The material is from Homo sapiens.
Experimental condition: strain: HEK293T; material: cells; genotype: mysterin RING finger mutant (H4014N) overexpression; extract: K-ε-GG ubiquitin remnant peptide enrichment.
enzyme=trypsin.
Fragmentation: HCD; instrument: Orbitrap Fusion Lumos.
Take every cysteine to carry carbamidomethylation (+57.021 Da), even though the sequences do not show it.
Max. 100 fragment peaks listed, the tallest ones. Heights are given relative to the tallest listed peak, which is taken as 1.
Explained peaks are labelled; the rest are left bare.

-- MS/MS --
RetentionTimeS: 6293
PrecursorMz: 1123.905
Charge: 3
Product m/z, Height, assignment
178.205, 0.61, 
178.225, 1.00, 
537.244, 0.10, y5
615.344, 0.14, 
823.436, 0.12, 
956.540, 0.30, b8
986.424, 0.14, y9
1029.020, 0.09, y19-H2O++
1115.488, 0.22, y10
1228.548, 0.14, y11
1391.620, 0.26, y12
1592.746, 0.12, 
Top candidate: VLESK(+114.04)SVVPGGGAVEAALSIYLENYATSMGSR 0.60
Neutral mass: 3368.693 Da